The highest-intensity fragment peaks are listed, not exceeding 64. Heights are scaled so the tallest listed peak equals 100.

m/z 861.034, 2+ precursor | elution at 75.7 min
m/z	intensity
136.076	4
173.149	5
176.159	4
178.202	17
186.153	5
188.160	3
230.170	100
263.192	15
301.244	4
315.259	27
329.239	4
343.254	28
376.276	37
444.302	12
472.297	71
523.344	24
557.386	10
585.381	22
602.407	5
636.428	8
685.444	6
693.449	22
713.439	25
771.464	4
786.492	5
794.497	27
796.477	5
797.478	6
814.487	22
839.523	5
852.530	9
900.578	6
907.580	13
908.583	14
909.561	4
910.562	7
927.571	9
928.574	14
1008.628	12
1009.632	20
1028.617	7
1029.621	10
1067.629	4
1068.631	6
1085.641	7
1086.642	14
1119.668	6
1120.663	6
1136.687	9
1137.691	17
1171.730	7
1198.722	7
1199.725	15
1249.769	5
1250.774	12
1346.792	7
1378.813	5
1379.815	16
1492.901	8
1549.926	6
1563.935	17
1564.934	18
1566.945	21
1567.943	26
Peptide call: [+229.1629]-IEIQTLTGLFK[+229.1629], confident
Mods: a TMT 6/10/11-plex tag on the N-terminus and a TMT 6/10/11-plex tag on K11; Intensity explained: 62%; Bonds covered: 10 of 10; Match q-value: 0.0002; Source protein: Caspase-6 (Casp6, O08738); Species: Mus musculus; Observed mass: 1720.053 Da; Order taken from the database: none
Peak assignments: tag ion (230.170); a1+ (315.259); b1+ (343.254); y1+ (376.276); a2+ (444.302); b2+ (472.297); y2+ (523.344); a3+ (557.386); b3+ (585.381); y3+ (636.428); a4+ (685.444); y4+ (693.449); b4+ (713.439); a5+ (786.492); y5+ (794.497); b5-H2O+ (796.477); b5+ (814.487); y6+ (907.580); y6+ iso1 (908.583); b6-H2O+ (909.561); b6+ (927.571); y7+ (1008.628); b7+ (1028.617); b8-H2O+ (1067.629); b8+ (1085.641); y8-NH3+ (1119.668); y8-NH3+ iso1 (1120.663); y8+ (1136.687); b9+ (1198.722); y9+ (1249.769); y10+ (1378.813)

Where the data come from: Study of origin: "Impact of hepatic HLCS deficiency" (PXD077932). Sample origin: Mus musculus. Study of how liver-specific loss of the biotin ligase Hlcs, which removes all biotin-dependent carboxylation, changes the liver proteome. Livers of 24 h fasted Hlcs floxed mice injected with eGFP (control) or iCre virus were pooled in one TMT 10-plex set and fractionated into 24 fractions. The sample: run type: fraction series; material: liver; genotype: Hlcs floxed; time: 24 h fasted; tmt mix: eGFP-injected control and iCre-injected Hlcs liver knockout; fraction: 24. Peptides were produced with trypsin as the protease. Precursors were fragmented using HCD; instrument: Orbitrap Fusion Lumos.